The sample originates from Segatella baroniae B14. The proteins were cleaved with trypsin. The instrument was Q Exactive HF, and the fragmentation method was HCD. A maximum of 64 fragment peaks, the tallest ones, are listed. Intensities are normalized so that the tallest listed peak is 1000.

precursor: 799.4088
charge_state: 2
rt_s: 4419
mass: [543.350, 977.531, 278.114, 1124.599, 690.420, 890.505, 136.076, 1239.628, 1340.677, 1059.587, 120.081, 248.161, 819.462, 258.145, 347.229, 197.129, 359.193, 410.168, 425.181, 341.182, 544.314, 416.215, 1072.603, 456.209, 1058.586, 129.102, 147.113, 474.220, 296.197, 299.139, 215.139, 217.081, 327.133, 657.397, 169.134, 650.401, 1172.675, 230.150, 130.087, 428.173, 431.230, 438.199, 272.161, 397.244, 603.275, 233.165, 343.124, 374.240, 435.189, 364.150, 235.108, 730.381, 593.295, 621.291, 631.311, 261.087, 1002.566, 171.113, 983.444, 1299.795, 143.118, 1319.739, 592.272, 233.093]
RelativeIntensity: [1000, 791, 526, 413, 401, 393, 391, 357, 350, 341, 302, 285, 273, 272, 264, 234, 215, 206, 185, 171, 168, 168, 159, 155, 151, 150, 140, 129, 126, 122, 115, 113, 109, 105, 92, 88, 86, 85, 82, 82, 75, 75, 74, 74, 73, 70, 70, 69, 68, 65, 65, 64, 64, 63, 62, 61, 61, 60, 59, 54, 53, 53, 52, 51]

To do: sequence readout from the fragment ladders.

The neutral mass of the precursor (m/z 799.4088, 2+) is 1596.803 Da.

The y series is read from the C-terminus and starts from water plus a proton (19.018):
y1 147.113: +128.095 = K
y2 248.161: +101.048 = T
y3 347.229: +99.068 = V
y5 543.350: +196.121 = tentatively P + V, order unknown
y6 690.420: +147.070 = F
y7 819.462: +129.042 = E
y8 890.505: +71.043 = A
y9 977.531: +87.026 = S
y10 1124.599: +147.068 = F
y11 1239.628: +115.029 = D
y12 1340.677: +101.049 = T
Interval from the last y ion to the full peptide (MH+): 257.13 = tentatively A + W, or E + K, or R + T, order unknown

b ions: N-terminus first, starting mass one proton (1.007):
b? 258.145: +257.138 = tentatively E + K, or R + T, order unknown
b? 359.193: +101.048 = T
b? 474.220: +115.027 = D
b? 621.291: +147.071 = F

These steps get as far as <257.138>TDFSAEF<196.121>VTK, leaving the gaps open.

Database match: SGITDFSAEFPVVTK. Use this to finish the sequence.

257.138 = SGI (calculated 257.138)
196.121 = PV (calculated 196.121)
Calculated mass 1596.804 Da; observed 1596.803 Da.

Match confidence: near certain
Peak identities: {"immonium F": 120.081, "y(1)-H2O": 129.102, "y(1)-NH3": 130.087, "int. GI-CO": 143.118, "y(1)": 147.113, "int. PV-CO": 169.134, "int. GI": 171.113, "int. PV": 197.129, "int. IT": 215.139, "int. TD": 217.081, "a(3)": 230.150, "int. FS": 235.108, "y(2)": 248.161, "b(3)": 258.145, "int. GIT": 272.161, "int. PVV": 296.197, "b(4)-H2O": 341.182, "y(3)": 347.229, "b(4)": 359.193, "int. TDF": 364.150, "int. PVVT": 397.244, "int. FSAE": 435.189, "b(5)-H2O": 456.209, "b(5)": 474.220, "y(5)": 543.350, "a(6)": 593.295, "b(6)-H2O": 603.275, "b(6)": 621.291, "y(6)": 690.420, "y(7)": 819.462, "y(8)": 890.505, "y(9)": 977.531, "y(10)": 1124.599, "y(11)": 1239.628, "y(12)": 1340.677}